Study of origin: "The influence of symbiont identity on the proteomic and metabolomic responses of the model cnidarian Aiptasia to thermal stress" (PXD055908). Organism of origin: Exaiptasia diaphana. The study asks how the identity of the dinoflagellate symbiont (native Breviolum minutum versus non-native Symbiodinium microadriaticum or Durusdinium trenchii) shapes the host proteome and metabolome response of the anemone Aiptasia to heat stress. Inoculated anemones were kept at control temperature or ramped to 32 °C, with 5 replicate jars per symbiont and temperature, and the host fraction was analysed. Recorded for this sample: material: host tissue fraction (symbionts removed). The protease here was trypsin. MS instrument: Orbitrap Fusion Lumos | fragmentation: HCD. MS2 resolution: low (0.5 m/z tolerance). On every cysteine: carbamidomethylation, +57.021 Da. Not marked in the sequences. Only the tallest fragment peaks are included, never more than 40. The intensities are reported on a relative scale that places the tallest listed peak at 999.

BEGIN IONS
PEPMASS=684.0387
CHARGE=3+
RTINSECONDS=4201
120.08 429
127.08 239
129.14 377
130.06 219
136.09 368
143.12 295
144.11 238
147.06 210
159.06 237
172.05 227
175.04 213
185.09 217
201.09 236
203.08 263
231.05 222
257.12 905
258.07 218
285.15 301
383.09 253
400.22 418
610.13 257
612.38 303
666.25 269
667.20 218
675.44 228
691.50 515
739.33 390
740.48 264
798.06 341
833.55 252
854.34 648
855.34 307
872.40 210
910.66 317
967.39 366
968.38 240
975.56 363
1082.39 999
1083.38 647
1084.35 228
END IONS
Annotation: 175.04 -> y1 +R | 400.22 -> y3 +KP | 612.38 -> y5 +LV | 872.40 -> y7 +FL | 610.13 -> y11 2+ | 691.50 -> y12 2+ +Y | 798.06 -> y14 2+ +NV | 833.55 -> y15 2+ +A | 910.66 -> y17 2+ +GP | 231.05 -> b2 +TE | 383.09 -> y3-NH3 | 203.08 -> a2 | 120.08 -> imm F | 136.09 -> imm Y
Likeliest peptide: TEGPANVYSSTAFLLVKPR
Assignment confidence: high
Modifications: none; Molecular formula: C93H148N24O28; Mass error: +2.3 ppm